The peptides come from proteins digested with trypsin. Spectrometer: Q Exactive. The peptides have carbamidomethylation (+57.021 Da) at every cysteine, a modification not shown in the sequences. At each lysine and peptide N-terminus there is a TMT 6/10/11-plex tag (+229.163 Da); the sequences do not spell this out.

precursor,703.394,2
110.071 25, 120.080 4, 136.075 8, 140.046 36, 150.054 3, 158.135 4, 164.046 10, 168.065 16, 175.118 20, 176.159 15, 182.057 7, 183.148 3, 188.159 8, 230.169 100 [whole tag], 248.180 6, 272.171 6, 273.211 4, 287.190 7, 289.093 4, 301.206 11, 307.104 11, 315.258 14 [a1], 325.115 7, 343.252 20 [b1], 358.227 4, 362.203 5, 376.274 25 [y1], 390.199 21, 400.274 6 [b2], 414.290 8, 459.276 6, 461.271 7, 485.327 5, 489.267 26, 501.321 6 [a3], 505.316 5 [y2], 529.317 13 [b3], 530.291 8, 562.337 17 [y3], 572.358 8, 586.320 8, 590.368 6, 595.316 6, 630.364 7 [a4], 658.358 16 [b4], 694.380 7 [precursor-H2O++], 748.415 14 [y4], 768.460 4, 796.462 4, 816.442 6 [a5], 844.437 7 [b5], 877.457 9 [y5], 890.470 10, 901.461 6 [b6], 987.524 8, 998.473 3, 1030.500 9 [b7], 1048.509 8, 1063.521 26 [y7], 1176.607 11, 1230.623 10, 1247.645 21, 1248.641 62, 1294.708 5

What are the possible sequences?
- IGEEWGEK, probability 90%

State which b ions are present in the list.
b1, b2, b3, b4, b5, b6 and b7.

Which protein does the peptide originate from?
Intraflagellar transport protein 172 homolog (NEMVEDRAFT_v1g169781, A7SES7), residues 95 to 102; number of other genes with the same peptide: 1.

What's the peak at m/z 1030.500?
m/z 1030.500 corresponds to b7, i.e. the first 7 residues (IGEEWGE), charge 1+.

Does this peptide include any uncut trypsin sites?
No missed cleavages.